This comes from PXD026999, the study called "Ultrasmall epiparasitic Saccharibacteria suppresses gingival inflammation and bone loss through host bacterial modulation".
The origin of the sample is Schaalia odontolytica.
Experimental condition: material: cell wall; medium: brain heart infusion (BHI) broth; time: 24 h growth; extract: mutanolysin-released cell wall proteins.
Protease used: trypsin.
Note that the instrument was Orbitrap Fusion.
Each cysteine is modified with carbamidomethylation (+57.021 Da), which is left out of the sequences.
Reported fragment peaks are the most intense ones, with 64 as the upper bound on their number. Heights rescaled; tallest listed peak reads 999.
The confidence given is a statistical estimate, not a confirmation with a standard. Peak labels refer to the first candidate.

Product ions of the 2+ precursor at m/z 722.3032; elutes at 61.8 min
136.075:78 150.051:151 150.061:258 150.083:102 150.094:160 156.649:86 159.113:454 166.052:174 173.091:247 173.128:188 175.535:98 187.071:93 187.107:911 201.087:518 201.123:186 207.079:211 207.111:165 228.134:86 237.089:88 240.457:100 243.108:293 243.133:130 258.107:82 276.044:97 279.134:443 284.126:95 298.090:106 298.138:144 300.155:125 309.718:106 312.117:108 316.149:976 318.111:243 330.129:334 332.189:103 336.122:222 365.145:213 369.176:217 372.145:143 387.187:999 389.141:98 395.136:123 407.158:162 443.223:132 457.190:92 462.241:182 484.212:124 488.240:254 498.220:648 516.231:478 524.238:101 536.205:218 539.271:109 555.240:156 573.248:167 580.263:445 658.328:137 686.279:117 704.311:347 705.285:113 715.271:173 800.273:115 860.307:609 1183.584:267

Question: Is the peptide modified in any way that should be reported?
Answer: The answer is no.

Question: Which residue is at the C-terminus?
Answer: Methionine (M)

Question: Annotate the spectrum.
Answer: 336.122 [y3+ +ADM], 187.071 [b2+ +EG], 300.155 [b3+ +L], 387.187 [b4+ +S], 573.248 [b6+ +GE], 318.111 [y3-H2O+], 369.176 [b4-H2O+], 555.240 [b6-H2O+], 136.075 [immonium Y]

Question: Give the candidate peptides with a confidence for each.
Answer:
- EGLSGERDTYADM (good, 95%)

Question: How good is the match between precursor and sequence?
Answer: Taking 722.3065 as the calculated m/z, the error equals -4.5 ppm.

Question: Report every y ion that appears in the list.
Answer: y3.

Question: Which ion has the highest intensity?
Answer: The peak at m/z 387.187 is assigned to b4+, which represents the first 4 residues (EGLS), charge 1+.

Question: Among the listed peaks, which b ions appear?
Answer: b2, b3, b4 and b6.